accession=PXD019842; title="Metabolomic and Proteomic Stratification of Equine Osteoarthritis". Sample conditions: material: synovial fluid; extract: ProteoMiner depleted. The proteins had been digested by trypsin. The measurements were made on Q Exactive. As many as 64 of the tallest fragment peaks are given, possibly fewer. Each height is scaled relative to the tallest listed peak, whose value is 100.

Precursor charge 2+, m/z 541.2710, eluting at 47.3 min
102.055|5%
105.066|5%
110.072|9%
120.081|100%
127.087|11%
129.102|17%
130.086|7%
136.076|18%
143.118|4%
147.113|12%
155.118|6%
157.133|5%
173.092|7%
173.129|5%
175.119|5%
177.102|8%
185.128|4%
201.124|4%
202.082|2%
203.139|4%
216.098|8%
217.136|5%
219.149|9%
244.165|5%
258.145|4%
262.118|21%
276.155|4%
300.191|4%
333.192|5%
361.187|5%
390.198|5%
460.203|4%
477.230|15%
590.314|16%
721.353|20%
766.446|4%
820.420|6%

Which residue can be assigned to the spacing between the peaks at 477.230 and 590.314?
Between the peaks lies a gap of 113.084, matching leucine or isoleucine (L/I), for which the residue mass is 113.084.

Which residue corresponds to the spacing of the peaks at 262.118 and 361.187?
Gap of 99.069 observed, consistent with residue mass 99.068 for valine (V).

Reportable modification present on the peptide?
Nope.

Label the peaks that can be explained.
147.113	y1
276.155	y2
390.198	y3
477.230	y4
590.314	y5
721.353	y6
820.420	y7
262.118	b3
361.187	b4
129.102	y1-H2O
130.086	y1-NH3
258.145	y2-H2O
460.203	y4-NH3
333.192	a4
173.129	LS-CO internal
201.124	LS internal
202.082	SN internal
102.055	imm E
120.081	imm F

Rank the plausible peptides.
GGFVMLSNEK (prob. 0.99)

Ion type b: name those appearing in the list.
b3 and b4.

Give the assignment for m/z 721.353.
Identity of m/z 721.353: y6 - the last 6 residues (MLSNEK), charge 1+.

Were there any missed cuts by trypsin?
There are none.